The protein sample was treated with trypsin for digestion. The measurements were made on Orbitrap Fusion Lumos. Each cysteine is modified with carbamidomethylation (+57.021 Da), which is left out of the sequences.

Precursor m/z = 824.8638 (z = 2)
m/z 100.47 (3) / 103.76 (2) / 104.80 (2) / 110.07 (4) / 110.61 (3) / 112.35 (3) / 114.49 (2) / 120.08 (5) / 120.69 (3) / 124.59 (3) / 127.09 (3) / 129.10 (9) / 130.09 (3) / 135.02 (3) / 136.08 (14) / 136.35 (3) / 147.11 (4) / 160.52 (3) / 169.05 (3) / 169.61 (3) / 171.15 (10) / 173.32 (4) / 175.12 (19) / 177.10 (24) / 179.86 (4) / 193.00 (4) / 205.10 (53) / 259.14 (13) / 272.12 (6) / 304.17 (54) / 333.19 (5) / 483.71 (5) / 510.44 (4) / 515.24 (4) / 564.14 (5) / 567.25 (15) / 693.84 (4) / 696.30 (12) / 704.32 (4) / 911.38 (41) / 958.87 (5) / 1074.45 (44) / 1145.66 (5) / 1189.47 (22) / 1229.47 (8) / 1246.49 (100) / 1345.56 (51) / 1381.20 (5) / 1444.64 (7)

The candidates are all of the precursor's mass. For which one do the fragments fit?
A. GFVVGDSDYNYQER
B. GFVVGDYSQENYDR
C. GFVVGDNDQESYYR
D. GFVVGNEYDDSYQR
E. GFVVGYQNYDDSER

Best fit: B

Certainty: confident
Identified fragments: 175.12 = y1, 567.25 = y4, 696.30 = y5, 911.38 = y7, 1074.45 = y8, 1189.47 = y9, 1246.49 = y10, 1345.56 = y11, 1444.64 = y12, 205.10 = b2, 304.17 = b3, 1229.47 = y10-17, 177.10 = a2, 272.12 = internal VGD, 120.08 = immonium F, 136.08 = immonium Y